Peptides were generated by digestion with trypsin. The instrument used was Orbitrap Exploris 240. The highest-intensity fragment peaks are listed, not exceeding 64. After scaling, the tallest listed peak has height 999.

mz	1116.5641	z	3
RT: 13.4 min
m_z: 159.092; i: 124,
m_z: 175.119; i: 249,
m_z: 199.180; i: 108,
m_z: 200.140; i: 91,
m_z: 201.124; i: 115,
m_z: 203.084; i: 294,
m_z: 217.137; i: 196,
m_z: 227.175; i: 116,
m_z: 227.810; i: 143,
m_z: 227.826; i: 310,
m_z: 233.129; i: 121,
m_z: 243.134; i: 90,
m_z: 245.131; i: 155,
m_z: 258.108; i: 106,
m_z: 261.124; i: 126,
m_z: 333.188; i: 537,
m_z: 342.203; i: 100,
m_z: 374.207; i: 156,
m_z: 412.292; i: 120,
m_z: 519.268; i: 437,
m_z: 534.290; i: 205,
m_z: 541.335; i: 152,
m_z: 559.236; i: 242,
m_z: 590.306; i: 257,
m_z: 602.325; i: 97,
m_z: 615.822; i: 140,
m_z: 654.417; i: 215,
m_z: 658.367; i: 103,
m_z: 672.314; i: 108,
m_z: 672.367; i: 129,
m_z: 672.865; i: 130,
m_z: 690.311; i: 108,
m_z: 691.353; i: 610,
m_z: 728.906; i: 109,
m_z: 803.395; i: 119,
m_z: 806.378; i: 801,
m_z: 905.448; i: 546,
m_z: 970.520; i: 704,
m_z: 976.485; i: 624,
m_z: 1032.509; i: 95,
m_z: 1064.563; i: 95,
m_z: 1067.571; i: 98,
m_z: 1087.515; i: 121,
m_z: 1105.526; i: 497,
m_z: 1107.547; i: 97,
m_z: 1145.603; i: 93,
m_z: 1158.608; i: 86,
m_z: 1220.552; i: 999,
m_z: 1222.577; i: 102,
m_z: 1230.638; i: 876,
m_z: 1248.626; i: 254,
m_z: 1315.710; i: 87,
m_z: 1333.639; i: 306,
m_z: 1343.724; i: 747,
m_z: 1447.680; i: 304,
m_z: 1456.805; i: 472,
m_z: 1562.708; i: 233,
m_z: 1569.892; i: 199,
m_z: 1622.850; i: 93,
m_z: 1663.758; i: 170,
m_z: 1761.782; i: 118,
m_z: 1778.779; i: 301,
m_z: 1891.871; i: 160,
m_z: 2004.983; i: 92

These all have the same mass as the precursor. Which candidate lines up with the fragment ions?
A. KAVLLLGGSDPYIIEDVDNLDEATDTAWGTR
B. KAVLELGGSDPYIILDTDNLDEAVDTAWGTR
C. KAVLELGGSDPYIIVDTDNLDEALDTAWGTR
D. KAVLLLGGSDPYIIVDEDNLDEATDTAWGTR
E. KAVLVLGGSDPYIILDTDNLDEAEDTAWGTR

Answer: B
How many b and y ions match? 11 for A, 31 for B, 21 for C, 8 for D and 8 for E.

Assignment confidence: 99%
Assigned peaks: W immonium = 159.09 | y1 = 175.12 | int II-CO = 199.18 | b2 = 200.14 | int II = 227.18 | int PY-CO = 233.13 | int LE = 243.13 | int PY = 261.12 | y3 = 333.19 | int VLE = 342.20 | int PYI = 374.21 | b4 = 412.29 | y4 = 519.27 | b11^2 = 534.29 | b5 = 541.34 | y5 = 590.31 | b12^2 = 615.82 | b6 = 654.42 | b13^2 = 672.37 | b13^2 isotope = 672.87 | y6 = 691.35 | b14^2 = 728.91 | y7 = 806.38 | y8 = 905.45 | b10 = 970.52 | y9 = 976.49 | b20^2 = 1064.56 | b11 = 1067.57 | y10-H2O = 1087.52 | y10 = 1105.53 | y11 = 1220.55 | b12 = 1230.64 | y12 = 1333.64 | b13 = 1343.72 | y13 = 1447.68 | b14 = 1456.81 | y14 = 1562.71 | b15 = 1569.89 | y15 = 1663.76 | y16 = 1778.78 | y17 = 1891.87